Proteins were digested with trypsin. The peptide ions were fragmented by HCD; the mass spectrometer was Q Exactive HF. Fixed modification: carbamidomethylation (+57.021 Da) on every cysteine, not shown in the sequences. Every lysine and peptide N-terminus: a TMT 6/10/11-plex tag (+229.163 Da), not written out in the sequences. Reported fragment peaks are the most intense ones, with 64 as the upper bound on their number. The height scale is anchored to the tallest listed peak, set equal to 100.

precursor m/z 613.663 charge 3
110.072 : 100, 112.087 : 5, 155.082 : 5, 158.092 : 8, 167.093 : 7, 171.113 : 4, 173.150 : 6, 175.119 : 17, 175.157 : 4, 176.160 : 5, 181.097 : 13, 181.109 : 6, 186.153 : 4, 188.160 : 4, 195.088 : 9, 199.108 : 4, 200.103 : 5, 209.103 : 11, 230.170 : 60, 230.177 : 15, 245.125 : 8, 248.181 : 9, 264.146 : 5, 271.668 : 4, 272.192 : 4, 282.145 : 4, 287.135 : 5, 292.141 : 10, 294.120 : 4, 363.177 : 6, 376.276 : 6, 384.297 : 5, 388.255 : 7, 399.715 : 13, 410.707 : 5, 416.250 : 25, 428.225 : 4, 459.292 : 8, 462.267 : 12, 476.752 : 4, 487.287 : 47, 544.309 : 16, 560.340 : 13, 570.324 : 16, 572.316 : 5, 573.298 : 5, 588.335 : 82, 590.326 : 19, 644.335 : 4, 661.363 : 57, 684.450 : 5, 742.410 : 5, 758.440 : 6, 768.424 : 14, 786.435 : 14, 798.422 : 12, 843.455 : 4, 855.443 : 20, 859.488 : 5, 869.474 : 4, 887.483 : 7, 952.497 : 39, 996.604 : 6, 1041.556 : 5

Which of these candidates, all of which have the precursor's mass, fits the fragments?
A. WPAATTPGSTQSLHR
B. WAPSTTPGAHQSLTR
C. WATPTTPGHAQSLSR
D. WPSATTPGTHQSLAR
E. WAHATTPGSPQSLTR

Answer: C
In terms of matched b and y ions, the counts are 2 for A, 4 for B, 16 for C, 3 for D and 3 for E.

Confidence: confident, 99%
Assignments: [(110.072, "imm. H"), (112.087, "imm. R-NH3"), (155.082, "internal PG"), (158.092, "y1-NH3"), (167.093, "internal GH-CO"), (171.113, "internal TP-CO"), (175.119, "y1"), (181.097, "internal TP-H2O"), (181.109, "internal HA-CO"), (195.088, "internal GH"), (199.108, "internal TP"), (200.103, "internal AQ"), (209.103, "internal HA"), (230.170, "tag ion"), (245.125, "y2-NH3"), (287.135, "internal AQS"), (292.141, "internal PGH"), (363.177, "internal PGHA"), (388.255, "a1"), (399.715, "y7++"), (416.250, "b1"), (428.225, "y8++"), (459.292, "a2"), (462.267, "y4"), (476.752, "y9++"), (487.287, "b2"), (560.340, "a3"), (570.324, "b3-H2O"), (572.316, "y5-H2O"), (573.298, "y5-NH3"), (588.335, "b3"), (590.326, "y5"), (644.335, "y6-NH3"), (661.363, "y6"), (758.440, "a5"), (768.424, "b5-H2O"), (786.435, "b5"), (798.422, "y7"), (855.443, "y8"), (859.488, "a6"), (869.474, "b6-H2O"), (887.483, "b6"), (952.497, "y9"), (1041.556, "b8")]